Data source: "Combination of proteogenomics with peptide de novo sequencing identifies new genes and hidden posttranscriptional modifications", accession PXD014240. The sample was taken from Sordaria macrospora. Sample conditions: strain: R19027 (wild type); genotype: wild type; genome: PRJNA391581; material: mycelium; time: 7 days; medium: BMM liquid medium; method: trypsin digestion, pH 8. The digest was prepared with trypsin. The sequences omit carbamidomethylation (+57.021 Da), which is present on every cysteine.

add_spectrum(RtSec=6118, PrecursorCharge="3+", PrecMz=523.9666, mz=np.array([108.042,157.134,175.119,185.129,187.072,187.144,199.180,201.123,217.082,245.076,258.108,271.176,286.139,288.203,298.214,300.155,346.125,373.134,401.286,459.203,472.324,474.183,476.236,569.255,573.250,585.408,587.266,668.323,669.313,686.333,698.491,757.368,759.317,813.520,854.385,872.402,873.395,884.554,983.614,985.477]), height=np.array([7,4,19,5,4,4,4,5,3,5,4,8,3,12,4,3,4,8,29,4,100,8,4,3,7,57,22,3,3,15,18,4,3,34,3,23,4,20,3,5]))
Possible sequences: {"ITDEQVADLLAILR": "very strong"}
Modified residues: none | Chemical formula: C69H120N18O23 | Mass error: +0.4 ppm | Bonds covered: 10 of 13 | Protein's organism: Sordaria macrospora | Measured neutral mass: 1568.878 Da
Assignments:
157.134	internal-LA-CO
175.119	y1
185.129	internal-LA
187.072	internal-AD
187.144	a2
217.082	internal-TD
245.076	internal-DE
258.108	internal-EQ
271.176	y2-NH3
286.139	internal-VAD
288.203	y2
298.214	internal-LLA
300.155	internal-ADL
346.125	internal-TDE
373.134	internal-DEQ
401.286	y3
459.203	b4
472.324	y4
474.183	internal-TDEQ
569.255	b5-H2O
585.408	y5
587.266	b5
668.323	b6-H2O
669.313	b6-NH3
686.333	b6
698.491	y6
757.368	b7
813.520	y7
854.385	b8-H2O
872.402	b8
884.554	y8
983.614	y9
985.477	b9